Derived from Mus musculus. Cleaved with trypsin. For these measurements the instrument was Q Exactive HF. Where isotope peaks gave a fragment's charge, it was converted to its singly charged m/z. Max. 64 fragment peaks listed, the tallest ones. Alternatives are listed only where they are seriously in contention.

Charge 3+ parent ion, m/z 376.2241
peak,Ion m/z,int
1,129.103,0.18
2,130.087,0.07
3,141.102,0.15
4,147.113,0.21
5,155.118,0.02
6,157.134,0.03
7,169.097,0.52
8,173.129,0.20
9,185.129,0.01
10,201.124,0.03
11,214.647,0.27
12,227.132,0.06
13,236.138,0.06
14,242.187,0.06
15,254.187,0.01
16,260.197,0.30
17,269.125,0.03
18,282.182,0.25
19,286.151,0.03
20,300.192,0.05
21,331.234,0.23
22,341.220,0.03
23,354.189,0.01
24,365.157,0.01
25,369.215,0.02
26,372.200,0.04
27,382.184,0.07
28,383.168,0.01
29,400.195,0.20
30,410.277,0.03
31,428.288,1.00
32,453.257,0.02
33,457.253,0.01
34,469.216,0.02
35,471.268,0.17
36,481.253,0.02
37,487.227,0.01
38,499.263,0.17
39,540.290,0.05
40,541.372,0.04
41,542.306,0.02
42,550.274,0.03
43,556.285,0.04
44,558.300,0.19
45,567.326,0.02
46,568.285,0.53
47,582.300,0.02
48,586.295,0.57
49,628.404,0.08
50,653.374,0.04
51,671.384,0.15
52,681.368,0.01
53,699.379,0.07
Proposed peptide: ERGGVSLPALK, 0.99
Share of listed intensity explained: 92%
Cleavages seen: 8 of 10
Neutral mass: 1125.650 Da
Stretches of unproven order: E1-R2
Ions assigned:
- y1 +K, 147.113
- y2 +L, 260.197
- y3 +A, 331.234
- y4 +P, 428.288
- y4 2+, 214.647
- y5 +L, 541.372
- y6 +S, 628.404
- b2 +ER, 286.151
- b4 +GG, 400.195
- b5 +V, 499.263
- b6 +S, 586.295
- b7 +L, 699.379
- y1-H2O, 129.103
- y1-NH3, 130.087
- y2-H2O, 242.187
- y4-H2O, 410.277
- b2-NH3, 269.125
- b4-H2O, 382.184
- b4-NH3, 383.168
- b5-H2O, 481.253
- b6-H2O, 568.285
- b7-H2O, 681.368
- a4, 372.200
- a5, 471.268
- a6, 558.300
- a7, 671.384
- int PA-CO, 141.102
- int AL-CO, 157.134
- int PA, 169.097
- int SL-CO, 173.129
- int AL, 185.129
- int SL, 201.124
- int LPA, 282.182
- int VSL, 300.192
- int SLPA, 369.215